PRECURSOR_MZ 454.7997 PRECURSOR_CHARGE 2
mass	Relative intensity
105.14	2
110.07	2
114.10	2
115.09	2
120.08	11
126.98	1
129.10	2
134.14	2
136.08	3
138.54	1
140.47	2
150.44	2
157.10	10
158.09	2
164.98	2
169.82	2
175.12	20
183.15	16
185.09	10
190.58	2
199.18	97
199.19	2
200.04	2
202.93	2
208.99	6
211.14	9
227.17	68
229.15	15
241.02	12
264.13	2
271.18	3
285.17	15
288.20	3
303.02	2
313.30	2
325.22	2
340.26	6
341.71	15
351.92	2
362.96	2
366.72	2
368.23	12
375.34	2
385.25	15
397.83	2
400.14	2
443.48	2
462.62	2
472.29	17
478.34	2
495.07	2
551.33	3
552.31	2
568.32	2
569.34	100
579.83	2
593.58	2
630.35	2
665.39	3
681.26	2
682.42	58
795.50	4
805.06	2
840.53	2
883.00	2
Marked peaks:
int PS-CO	157.10
y1-NH3	158.09
y1	175.12
int LP-CO	183.15
int PS	185.09
a2	199.18
int LP	211.14
b2	227.17
y2-NH3	271.18
y5++	285.17
y2	288.20
b3	340.26
y6++	341.71
y3-NH3	368.23
y3	385.25
y4	472.29
y5-H2O	551.33
y5-NH3	552.31
y5	569.34
y6-NH3	665.39
y6	682.42
y7	795.50
Possible peptides:
#1 IILPSPIR, confident
Modified residues: none; Elemental formula: C43H77N11O10; Precursor error: -0.7 ppm; Intensity explained: 81%; Protein's organism: Brugia malayi; Precursor neutral mass: 907.585 Da

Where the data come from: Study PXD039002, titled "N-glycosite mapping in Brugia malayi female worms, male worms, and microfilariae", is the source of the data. Derived from Brugia malayi. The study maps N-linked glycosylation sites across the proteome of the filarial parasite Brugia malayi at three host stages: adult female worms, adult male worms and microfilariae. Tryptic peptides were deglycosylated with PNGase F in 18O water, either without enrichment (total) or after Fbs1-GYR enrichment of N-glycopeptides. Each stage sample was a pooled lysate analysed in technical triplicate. Worm lysis in SDS/DTT, FASP trypsin digestion, optional Fbs1-GYR N-glycopeptide enrichment, PNGase F deglycosylation in 18O water; nanoLC C18 (Aurora 25 cm) 180 min gradient, Q Exactive, top-10 stepped-energy HCD, technical triplicates. Recorded for this sample: material: whole worms; time: adult female; treatment: PNGase F deglycosylation in 18O water; extract: total tryptic peptides (no enrichment). enzyme=trypsin. Fragment spectra were generated by HCD and measured on Q Exactive.